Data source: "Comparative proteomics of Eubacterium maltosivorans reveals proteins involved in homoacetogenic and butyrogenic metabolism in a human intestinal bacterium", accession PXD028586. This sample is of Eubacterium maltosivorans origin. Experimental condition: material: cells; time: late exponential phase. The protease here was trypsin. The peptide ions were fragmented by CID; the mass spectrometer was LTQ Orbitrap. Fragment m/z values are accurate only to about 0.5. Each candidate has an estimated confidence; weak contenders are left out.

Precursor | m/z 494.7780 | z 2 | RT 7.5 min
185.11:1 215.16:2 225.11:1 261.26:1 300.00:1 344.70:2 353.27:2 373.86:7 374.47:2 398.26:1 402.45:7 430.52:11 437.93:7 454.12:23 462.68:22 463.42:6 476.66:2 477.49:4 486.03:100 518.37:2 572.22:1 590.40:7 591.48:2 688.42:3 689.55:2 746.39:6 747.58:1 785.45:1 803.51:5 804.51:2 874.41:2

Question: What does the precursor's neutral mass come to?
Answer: The calculation (m/z − 1.00728) × 2 returns 987.541 Da.

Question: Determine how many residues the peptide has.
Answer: Number of residues: 9.

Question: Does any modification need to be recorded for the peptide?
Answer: Reportable modification: yes; oxidation on M7.

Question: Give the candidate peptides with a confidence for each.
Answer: {"ELGVKPM[Oxidation]AK": "firm"}

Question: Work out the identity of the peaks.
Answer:
462.68 y4
590.40 y5
746.39 y7
373.86 y7++
430.52 y8++
215.16 a2
486.03 prec-H2O++
591.48 y5 isotope
747.58 y7 isotope

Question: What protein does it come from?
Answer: Acetyl-CoA acetyltransferase (CPZ25_015195, A0A4V1GMA6), residues 267 to 275.